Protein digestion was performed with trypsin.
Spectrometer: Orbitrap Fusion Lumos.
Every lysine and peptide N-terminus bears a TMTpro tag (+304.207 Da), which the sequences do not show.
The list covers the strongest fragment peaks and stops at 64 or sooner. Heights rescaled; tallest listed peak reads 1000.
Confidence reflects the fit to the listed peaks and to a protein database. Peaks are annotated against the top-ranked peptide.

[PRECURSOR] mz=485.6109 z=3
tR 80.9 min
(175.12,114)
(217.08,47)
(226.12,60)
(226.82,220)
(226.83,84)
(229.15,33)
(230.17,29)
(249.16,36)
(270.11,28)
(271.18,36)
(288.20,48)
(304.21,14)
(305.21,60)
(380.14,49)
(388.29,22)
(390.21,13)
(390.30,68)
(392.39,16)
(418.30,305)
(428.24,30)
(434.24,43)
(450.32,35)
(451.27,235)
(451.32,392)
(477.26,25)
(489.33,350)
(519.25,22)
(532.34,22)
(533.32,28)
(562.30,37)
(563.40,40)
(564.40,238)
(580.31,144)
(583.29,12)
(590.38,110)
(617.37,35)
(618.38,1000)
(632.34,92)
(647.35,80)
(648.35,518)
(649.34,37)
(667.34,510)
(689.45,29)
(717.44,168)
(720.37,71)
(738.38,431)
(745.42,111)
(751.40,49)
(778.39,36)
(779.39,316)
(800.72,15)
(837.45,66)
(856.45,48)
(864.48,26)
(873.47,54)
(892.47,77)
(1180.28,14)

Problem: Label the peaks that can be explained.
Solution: 175.12 [y1]; 288.20 [y2]; 451.27 [y3]; 580.31 [y4]; 667.34 [y5]; 738.38 [y6]; 837.45 [y7]; 418.30 [b1]; 489.33 [b2]; 618.38 [b3]; 717.44 [b4]; 271.18 [y2-NH3]; 434.24 [y3-NH3]; 562.30 [y4-H2O]; 720.37 [y6-H2O]; 390.30 [a1]; 590.38 [a3]; 689.45 [a4]; 217.08 [int. SE]; 380.14 [int. SEY]; 305.21 [intact tag]

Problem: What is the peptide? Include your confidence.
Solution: LAEVASEYLR (prob. 0.99)

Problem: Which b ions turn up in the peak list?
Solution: b1, b2, b3 and b4.

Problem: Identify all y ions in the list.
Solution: y1, y2, y3, y4, y5, y6 and y7.